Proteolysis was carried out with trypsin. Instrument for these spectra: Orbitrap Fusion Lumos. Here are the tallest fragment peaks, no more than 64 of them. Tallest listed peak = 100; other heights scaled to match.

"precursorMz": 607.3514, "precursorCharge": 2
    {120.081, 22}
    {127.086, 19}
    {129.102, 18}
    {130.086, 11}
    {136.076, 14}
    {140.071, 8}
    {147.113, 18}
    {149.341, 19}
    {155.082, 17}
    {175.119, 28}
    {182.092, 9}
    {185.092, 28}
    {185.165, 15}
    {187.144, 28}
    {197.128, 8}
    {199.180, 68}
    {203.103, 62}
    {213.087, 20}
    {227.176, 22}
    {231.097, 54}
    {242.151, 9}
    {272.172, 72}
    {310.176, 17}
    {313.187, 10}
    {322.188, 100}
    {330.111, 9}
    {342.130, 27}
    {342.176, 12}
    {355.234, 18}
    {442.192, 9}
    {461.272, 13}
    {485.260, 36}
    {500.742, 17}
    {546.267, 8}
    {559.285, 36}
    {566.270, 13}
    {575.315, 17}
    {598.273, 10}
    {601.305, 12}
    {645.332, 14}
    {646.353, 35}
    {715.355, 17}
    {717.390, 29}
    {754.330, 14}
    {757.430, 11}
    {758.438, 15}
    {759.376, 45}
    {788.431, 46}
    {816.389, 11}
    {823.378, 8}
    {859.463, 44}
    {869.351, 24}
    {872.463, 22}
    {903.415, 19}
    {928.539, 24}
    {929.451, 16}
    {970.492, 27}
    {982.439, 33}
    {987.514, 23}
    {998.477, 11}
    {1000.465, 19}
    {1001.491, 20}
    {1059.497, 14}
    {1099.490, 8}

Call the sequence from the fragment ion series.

Precursor (2+) at m/z 607.3514: neutral mass 1212.688 Da.

The y-ion series, read from the C-terminus, with a start of 19.018 (water plus a proton):
y1 147.113: +128.095 = K
y(n) 461.272: +314.159 = a gap consistent with K + W
y(n) 575.315: +114.043 = N
y(n) 646.353: +71.038 = A
y(n) 717.390: +71.037 = A
y(n) 788.431: +71.041 = A
y(n) 859.463: +71.032 = A
y(n) 987.514: +128.051 = Q
From the final y ion to the full peptide (MH+): 226.18 = maybe L/I + L/I

b series (read from the N-terminus; start 1.007, a proton):
b2 227.176: +226.169 = maybe L/I + L/I
b3 355.234: +128.058 = Q

These steps get as far as (226.169 Da)QAAAAN(314.159 Da)K, leaving the gaps open.

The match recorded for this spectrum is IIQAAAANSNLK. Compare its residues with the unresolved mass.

226.169 Da is II, whose residues add up to 226.168.
314.159 Da is SNL, whose residues add up to 314.159.
Total: 1212.683 Da calculated, 1212.688 Da from the precursor.

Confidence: 99%
Fragment annotation:
y1: 147.113
y4: 461.272
y5: 575.315
y6: 646.353
y7: 717.390
y8: 788.431
y9: 859.463
y10: 987.514
b2: 227.176
b3: 355.234
y1-18: 129.102
y1-17: 130.086
y10-17: 970.492
y10-18^2: 485.260
a2: 199.180
internal IQA: 313.187
internal QAAA: 342.176